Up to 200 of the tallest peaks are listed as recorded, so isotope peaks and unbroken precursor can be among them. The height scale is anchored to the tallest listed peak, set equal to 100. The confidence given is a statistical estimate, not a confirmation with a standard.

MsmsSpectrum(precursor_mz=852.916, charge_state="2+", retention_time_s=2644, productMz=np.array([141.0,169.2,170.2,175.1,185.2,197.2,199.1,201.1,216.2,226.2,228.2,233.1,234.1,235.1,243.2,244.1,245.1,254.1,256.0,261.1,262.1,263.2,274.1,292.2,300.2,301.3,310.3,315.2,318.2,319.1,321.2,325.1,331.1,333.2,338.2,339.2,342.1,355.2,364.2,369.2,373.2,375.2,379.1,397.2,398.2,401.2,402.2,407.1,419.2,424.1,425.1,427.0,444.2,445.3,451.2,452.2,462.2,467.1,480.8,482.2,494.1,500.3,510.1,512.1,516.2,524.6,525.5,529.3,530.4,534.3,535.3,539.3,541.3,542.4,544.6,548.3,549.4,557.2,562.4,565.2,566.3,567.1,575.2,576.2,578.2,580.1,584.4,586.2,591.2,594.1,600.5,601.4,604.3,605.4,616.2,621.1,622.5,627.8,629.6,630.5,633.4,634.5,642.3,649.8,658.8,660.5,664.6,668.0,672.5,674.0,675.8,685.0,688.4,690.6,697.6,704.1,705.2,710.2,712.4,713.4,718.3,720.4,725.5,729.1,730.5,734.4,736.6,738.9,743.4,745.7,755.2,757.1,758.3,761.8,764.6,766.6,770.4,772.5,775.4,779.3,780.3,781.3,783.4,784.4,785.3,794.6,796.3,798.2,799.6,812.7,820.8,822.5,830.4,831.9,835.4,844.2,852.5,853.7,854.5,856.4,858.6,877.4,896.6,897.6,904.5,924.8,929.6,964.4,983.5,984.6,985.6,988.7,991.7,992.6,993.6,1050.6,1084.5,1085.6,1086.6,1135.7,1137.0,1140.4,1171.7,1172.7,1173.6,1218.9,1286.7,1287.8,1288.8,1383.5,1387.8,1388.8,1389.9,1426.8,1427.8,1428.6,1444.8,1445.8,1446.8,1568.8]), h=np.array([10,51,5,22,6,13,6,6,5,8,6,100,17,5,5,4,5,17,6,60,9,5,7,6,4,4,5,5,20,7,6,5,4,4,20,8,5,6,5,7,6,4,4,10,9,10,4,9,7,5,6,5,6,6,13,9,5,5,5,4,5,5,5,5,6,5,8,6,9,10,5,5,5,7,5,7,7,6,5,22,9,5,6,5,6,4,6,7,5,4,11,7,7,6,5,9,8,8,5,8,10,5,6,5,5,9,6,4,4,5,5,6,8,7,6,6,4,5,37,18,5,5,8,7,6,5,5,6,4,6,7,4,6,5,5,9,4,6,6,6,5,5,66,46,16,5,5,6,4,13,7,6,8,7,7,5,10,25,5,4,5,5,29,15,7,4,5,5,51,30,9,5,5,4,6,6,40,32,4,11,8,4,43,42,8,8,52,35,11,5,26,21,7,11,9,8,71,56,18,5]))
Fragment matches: [(175.1, "y1"), (338.2, "y2"), (451.2, "y3"), (565.2, "y4"), (712.4, "y5"), (783.4, "y6"), (896.6, "y7"), (983.5, "y8"), (1084.5, "y9"), (1171.7, "y10"), (1286.7, "y11"), (1387.8, "y12"), (1444.8, "y13"), (261.1, "b2"), (318.2, "b3"), (419.2, "b4"), (534.3, "b5"), (321.2, "y2-NH3"), (548.3, "y4-NH3"), (1426.8, "y13-H2O"), (243.2, "b2-H2O"), (300.2, "b3-H2O"), (401.2, "b4-H2O"), (516.2, "b5-H2O"), (904.5, "b9-H2O"), (233.1, "a2"), (566.3, "y4 isotope"), (713.4, "y5 isotope"), (897.6, "y7 isotope"), (984.6, "y8 isotope"), (1085.6, "y9 isotope"), (1287.8, "y11 isotope"), (1388.8, "y12 isotope"), (1427.8, "y13-H2O isotope"), (1445.8, "y13 isotope")]
Proposed peptides:
* M(ox)LGTDSTSIAFNLYR (confidence 99%)
Calculated monoisotopic mass: 1703.8189 Da | Bonds covered: 13 of 14 | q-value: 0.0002 | Taxon: Ruminiclostridium cellulolyticum | Neutral mass: 1703.817 Da | Residues whose order the peaks leave open: M1-L2

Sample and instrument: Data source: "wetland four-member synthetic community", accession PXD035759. Sample conditions: organism: Ruminiclostridium cellulolyticum + Desulfovibrio vulgaris + Methanospirillum hungatei + Methanosaeta concilii; strain: H10 + Hildenborough + JF-1 + GP6; material: cells (quad-culture cell pellet); medium: modified VM medium with 10 g/L cellulose. Digestion was done with trypsin. Acquired on LTQ Orbitrap Elite with HCD. MS2 resolution: low (0.5 m/z tolerance).